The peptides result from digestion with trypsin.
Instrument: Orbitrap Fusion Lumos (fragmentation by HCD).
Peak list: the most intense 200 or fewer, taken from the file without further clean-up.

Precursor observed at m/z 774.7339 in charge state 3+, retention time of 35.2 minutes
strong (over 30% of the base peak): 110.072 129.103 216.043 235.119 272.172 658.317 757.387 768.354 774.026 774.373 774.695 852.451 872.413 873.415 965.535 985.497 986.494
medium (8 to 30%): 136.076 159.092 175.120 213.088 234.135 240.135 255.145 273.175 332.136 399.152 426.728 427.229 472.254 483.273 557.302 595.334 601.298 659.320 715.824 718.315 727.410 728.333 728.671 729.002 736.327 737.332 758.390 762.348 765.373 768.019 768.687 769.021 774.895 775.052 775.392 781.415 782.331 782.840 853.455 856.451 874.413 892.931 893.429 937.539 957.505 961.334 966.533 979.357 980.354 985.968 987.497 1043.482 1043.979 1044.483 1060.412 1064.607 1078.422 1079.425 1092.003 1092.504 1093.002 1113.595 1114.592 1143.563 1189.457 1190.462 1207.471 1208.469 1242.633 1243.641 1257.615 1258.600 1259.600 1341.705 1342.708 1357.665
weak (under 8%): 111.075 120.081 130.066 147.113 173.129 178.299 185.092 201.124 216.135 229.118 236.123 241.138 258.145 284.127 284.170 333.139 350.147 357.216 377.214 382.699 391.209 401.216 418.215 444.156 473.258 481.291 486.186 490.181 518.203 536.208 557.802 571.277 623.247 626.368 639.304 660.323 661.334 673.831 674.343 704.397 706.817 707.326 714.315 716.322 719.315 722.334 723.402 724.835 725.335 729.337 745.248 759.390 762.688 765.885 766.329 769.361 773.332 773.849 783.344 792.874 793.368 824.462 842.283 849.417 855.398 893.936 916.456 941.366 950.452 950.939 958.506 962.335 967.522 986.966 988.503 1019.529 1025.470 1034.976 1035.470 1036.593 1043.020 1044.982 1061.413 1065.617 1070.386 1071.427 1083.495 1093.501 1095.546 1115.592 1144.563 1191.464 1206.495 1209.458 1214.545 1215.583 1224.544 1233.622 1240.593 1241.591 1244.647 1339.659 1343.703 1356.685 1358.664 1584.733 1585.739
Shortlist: {"GRAPVNWALVN[+0.9840]GETETGATLHK": 0.98}
Modified residues: deamidation on N11
Theoretical neutral mass: 2321.1764 Da
Matched intensity: 19%
Cleavages seen: 14 of 21
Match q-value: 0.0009
Precursor neutral mass: 2321.180 Da
Annotated peaks:
* 147.113 = y1
* 284.170 = y2
* 626.368 = y6
* 727.410 = y7
* 856.451 = y8
* 957.505 = y9
* 1143.563 = y11
* 1258.600 = y12
* 1357.665 = y13
* 1019.529 = y19^2
* 481.291 = b5
* 595.334 = b6
* 781.415 = b7
* 391.209 = b7^2
* 852.451 = b8
* 426.728 = b8^2
* 965.535 = b9
* 483.273 = b9^2
* 1064.607 = b10
* 129.103 = y1-H2O
* 1240.593 = y12-H2O
* 1339.659 = y13-H2O
* 382.699 = b7-NH3^2
* 418.215 = b8-NH3^2
* 674.343 = b13-H2O^2
* 824.462 = a8
* 937.539 = a9
* 110.072 = H immonium
* 159.092 = W immonium
* 111.075 = H immonium isotope
* 427.229 = b8^2 isotope
* 853.455 = b8 isotope
* 958.506 = y9 isotope
* 966.533 = b9 isotope
* 1065.617 = b10 isotope
* 1144.563 = y11 isotope
* 1241.591 = y12-H2O isotope
* 1259.600 = y12 isotope
* 1358.664 = y13 isotope